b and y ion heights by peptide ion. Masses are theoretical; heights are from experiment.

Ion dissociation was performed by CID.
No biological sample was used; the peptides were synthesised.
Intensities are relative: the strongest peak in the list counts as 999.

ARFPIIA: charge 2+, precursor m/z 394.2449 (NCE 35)
203.139 140 y2+
293.179 10 b5++
316.223 80 y3+
349.721 999 b6++
585.351 420 b5+
698.435 200 b6+

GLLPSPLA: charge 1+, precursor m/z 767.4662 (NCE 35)
300.192 210 y3+
387.224 20 y4+
468.282 50 b5+
484.277 999 y5+
565.334 10 b6+
597.361 100 y6+
678.419 220 b7+

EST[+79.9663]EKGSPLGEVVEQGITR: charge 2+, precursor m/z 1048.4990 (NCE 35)
389.251 10 y3+
446.272 100 y4+
527.138 10 b4+
574.331 280 y5+
655.233 20 b5+
703.373 260 y6+
785.433 549 y15++
799.287 20 b7+
802.442 190 y7+
849.955 849 y16++
901.510 140 y8+
940.462 40 y17++
961.443 20 b18++
1009.424 20 b9+
1030.553 999 y9+
1066.445 20 b10+
1087.574 220 y10+
1200.658 10 y11+
1297.711 529 y12+
1384.743 140 y13+
1441.765 549 y14+
1522.667 20 b14+

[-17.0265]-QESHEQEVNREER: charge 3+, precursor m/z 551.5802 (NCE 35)
175.119 200 y1+
241.082 40 b2+
295.156 30 y4++
304.162 340 y2+
328.114 10 b3+
352.178 60 y5++
361.641 10 b6++
401.712 470 y6++
426.162 20 b7++
433.204 60 y3+
465.173 330 b4+
466.233 370 y7++
530.263 799 y8++
532.718 30 b9++
594.215 999 b5+
610.768 80 b10++
663.313 220 y10++
675.289 340 b11++
703.348 20 y5+
706.829 180 y11++
722.274 120 b6+
739.811 689 b12++
771.351 20 y12++
851.317 200 b7+
950.385 40 b8+
1064.428 10 b9+

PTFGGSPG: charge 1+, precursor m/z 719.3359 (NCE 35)
346.176 31 b3+
403.198 46 b4+
460.219 61 b5+
521.235 169 y6+
547.251 999 b6+
622.283 15 y7+
644.304 277 b7+

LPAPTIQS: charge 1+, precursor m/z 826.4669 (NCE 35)
282.181 10 b3+
347.193 40 y3+
379.234 10 b4+
480.282 140 b5+
545.293 999 y5+
593.366 430 b6+
616.330 200 y6+
713.383 180 y7+
721.424 440 b7+

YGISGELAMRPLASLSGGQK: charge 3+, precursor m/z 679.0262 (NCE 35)
221.092 20 b2+
334.176 40 b3+
421.208 20 b4+
476.246 20 y5+
478.230 10 b5+
479.272 40 y10++
539.771 140 b10++
557.322 80 y11++
588.298 20 b11++
589.330 30 y6+
607.272 30 b6+
622.843 170 y12++
644.840 30 b12++
658.361 150 y13++
714.903 190 y14++
720.356 30 b7+
723.874 10 b14++
747.400 40 y8+
779.424 110 y15++
791.393 40 b8+
807.935 390 y16++
823.932 10 b16++
851.451 999 y17++
852.443 110 b17++
860.484 20 y9+
907.993 200 y18++
922.434 20 b9+
936.504 160 y19++
944.983 20 b19++
957.536 170 y10+
1078.535 40 b10+

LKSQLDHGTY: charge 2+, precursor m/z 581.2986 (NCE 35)
182.081 53 y1+
242.186 237 b2+
283.129 53 y2+
329.218 53 b3+
340.150 26 y3+
411.727 53 b7++
440.238 66 b8++
457.277 39 b4+
477.209 263 y4+
490.762 579 b9++
524.757 210 y9++
570.361 92 b5+
592.236 145 y5+
685.388 184 b6+
705.320 131 y6+
822.447 197 b7+
833.379 66 y7+
879.468 92 b8+
920.411 999 y8+
980.516 53 b9+

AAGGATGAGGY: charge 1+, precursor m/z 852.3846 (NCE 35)
296.124 10 y3+
328.162 10 b5+
367.161 60 y4+
424.183 140 y5+
429.209 110 b6+
486.231 100 b7+
525.230 539 y6+
557.268 230 b8+
596.267 709 y7+
614.289 130 b9+
653.289 999 y8+
671.311 280 b10+